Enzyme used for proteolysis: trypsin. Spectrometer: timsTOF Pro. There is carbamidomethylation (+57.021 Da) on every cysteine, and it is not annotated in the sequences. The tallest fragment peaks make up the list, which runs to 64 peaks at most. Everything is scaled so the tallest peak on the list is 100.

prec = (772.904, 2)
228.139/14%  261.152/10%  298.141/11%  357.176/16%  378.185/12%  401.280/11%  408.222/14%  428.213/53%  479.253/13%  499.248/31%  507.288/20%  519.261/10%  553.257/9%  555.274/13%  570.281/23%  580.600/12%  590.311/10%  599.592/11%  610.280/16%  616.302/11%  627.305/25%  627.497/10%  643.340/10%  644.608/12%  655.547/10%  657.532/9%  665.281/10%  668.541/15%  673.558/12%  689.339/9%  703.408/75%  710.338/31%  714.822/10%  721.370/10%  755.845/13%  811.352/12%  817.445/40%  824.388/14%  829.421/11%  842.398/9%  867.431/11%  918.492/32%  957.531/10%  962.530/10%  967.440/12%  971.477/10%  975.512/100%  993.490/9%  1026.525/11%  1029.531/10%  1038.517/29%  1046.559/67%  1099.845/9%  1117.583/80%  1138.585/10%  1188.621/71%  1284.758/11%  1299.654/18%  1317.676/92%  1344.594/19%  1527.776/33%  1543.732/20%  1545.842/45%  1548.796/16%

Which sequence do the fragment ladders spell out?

The 2+ precursor ion, m/z 772.904, has neutral mass 1543.793 Da.

y ions in order from the C-terminus, measured from water plus a proton (19.018):
y2 261.152: +242.134 = possibly E + L/I, or K + N
y3 408.222: +147.070 = F
y4 507.288: +99.066 = V
y6 703.408: +196.120 = possibly P + V
y7 817.445: +114.037 = N
y8 918.492: +101.047 = T
y9 975.512: +57.020 = G
y10 1046.559: +71.047 = A
y11 1117.583: +71.024 = A
y12 1188.621: +71.038 = A
y13 1317.676: +129.055 = E
From: last y ion; to: whole peptide (MH+); difference: 227.12 = possibly A + R, or L/I + N, or Q + V

b series, reading in from the N-terminus, initial value a proton (1.007):
b 357.176: +356.169 = a gap that this step does not resolve
b 428.213: +71.037 = A
b 499.248: +71.035 = A
b 570.281: +71.033 = A
b 627.305: +57.024 = G
b 842.398: +215.093 = possibly N + T, or Q + S
b 1038.517: +196.119 = possibly P + V

Sequence with mass gaps: <227.12>EAAAGTN<196.119>VF<242.134>.

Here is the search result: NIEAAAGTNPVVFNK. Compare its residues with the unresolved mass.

227.12 = NI (calculated 227.127)
196.119 = PV (calculated 196.121)
242.134 = NK (calculated 242.138)
Whole peptide: calculated 1543.799 Da, measured 1543.793.

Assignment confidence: secure, 99%
Ion assignments: 261.152 y2; 357.176 b3; 408.222 y3; 428.213 b4; 479.253 y9-H2O++; 499.248 b5; 507.288 y4; 553.257 b6-NH3; 570.281 b6; 610.280 b7-NH3; 627.305 b7; 703.408 y6; 710.338 b8-H2O; 817.445 y7; 824.388 b9-H2O; 842.398 b9; 918.492 y8; 957.531 y9-H2O; 975.512 y9; 1029.531 y10-NH3; 1038.517 b11; 1046.559 y10; 1117.583 y11; 1188.621 y12; 1299.654 y13-H2O; 1317.676 y13